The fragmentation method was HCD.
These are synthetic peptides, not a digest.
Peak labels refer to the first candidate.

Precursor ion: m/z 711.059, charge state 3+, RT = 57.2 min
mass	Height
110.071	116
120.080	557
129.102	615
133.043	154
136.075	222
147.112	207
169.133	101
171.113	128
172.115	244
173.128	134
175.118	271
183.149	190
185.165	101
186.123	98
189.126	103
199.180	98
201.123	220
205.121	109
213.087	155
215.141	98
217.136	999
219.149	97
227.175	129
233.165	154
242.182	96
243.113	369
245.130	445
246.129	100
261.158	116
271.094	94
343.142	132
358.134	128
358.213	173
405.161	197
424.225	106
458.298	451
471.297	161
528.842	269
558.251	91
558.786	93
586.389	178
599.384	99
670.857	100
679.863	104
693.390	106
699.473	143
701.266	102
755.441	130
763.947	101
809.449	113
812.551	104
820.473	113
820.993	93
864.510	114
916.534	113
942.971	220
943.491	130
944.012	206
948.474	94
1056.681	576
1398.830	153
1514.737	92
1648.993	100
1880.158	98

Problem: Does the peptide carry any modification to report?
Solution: Modified: yes (carbamidomethylation on C3).

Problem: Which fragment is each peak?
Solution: 147.112 (y1 +K); 458.298 (y4 +PTL); 586.389 (y5 +K); 699.473 (y6 +L); 812.551 (y7 +L); 1056.681 (y9 +PF); 528.842 (y9^2); 1398.830 (y12 +NDL); 763.947 (y13^2 +Q); 944.012 (y16^2 +C(cam)SI); 245.130 (b2 +MI); 405.161 (b3 +C(cam)); 129.102 (y1-18); 755.441 (y13-17^2); 217.136 (a2); 173.128 (int. SI-28); 199.180 (int. LL-28); 201.123 (int. SI); 227.175 (int. LL); 233.165 (int. FL-28); 261.158 (int. FL); 358.134 (int. QND); 358.213 (int. LPF); 471.297 (int. LPFL); 120.080 (imm(F)); 133.043 (imm(C(cam)))

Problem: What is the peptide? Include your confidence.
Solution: MIC(cam)SIQNDLPFLLKPTLK (almost certain, 99%)